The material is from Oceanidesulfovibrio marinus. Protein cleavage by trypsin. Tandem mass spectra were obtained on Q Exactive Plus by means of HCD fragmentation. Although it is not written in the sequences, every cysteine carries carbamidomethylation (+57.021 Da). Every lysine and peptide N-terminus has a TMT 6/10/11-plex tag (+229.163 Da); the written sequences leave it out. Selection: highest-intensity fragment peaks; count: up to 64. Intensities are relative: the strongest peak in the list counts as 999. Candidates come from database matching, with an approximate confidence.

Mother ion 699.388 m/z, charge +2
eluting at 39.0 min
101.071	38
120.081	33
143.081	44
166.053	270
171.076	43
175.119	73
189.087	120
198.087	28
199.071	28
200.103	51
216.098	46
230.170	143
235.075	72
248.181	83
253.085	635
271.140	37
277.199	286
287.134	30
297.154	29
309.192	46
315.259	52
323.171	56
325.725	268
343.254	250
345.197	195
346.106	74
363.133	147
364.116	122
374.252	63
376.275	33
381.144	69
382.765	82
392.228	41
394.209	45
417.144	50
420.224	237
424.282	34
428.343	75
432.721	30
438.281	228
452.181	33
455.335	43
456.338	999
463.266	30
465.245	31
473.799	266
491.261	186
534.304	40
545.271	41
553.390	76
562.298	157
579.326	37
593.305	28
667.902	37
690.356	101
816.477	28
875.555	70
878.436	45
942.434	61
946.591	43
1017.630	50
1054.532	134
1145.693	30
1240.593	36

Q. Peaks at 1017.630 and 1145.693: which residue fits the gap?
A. Observed difference: 128.063. Matching residue: glutamine (Q). Residue mass: 128.059.

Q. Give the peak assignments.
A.
- y1 +M[+15.9949], 166.05
- y2 +S, 253.09
- y3 +Q, 381.14
- y4 +A, 452.18
- y9, 942.43
- b1 +L, 343.25
- b2 +I, 456.34
- b3 +P, 553.39
- b6 +PPQ, 875.56
- b7 +A, 946.59
- b8 +A, 1017.63
- b9 +Q, 1145.69
- y2-CH4SO, 189.09
- y2-H2O, 235.08
- y3-H2O, 363.13
- y3-NH3, 364.12
- y9-CH4SO, 878.44
- a1, 315.26
- a2, 428.34
- int AA, 143.08
- int QS-H2O, 198.09
- int QA, 200.10
- int QS, 216.10
- int QAA, 271.14
- int AQS, 287.13
- int PQA, 297.15
- int PPQ, 323.17
- int PPQA, 394.21
- int PPPQ, 420.22
- int PPQAA, 465.25
- int PPPQA, 491.26
- int PPPQAA, 562.30
- int PPQAAQ, 593.31
- immonium Q, 101.07
- tag ion, 230.17

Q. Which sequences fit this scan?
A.
* LIPPPQAAQSM[+15.9949] 99%

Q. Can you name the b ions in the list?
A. b1, b2, b3, b6, b7, b8 and b9.

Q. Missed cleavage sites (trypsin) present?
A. No.

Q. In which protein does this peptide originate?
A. FAD-binding protein (DQK91_10490, A0A6P1ZFW2), residues 213 to 223.